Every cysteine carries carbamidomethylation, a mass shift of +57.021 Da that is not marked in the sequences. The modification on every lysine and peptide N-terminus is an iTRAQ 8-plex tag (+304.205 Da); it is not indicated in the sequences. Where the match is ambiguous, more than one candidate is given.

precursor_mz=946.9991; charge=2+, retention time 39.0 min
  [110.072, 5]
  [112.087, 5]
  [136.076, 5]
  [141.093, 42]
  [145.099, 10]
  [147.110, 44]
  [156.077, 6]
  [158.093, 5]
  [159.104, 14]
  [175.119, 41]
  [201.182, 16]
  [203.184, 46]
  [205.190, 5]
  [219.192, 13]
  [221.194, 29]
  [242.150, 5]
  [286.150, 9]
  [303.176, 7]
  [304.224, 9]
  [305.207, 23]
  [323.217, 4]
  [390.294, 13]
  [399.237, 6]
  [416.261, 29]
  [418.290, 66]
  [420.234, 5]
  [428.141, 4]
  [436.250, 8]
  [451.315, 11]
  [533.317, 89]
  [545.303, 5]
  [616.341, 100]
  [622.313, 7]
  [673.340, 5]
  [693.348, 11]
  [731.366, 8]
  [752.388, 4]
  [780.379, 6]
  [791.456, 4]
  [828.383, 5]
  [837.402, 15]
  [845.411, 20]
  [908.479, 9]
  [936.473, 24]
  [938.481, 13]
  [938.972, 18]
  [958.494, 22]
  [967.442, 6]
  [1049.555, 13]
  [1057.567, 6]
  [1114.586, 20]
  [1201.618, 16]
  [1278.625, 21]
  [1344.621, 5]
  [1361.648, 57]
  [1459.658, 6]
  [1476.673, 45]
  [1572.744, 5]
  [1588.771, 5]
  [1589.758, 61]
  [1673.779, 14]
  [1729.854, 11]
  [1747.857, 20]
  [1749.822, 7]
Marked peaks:
451.32,y1
436.25,b1
622.31,b3
967.44,b6
938.48,precursor-17^2
Candidate: MADTDELSFQK
Chance of being right: 90%
Also possible: none
Molecular formula: C68[13C]14H133N19[15N]2O27S
Monoisotopic mass: 1891.9811 Da
Intensity explained: 4%
Measured neutral mass: 1891.984 Da
Order not fixed by the main ion series: A2-D3, T4-E6, L7-Q10

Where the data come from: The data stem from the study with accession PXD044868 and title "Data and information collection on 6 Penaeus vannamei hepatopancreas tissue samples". Species sampled: Penaeus vannamei. Sample conditions: material: hepatopancreas; treatment: white spot syndrome virus infection; time: 12 h post infection. Digest: trypsin. The data come from Q Exactive HF.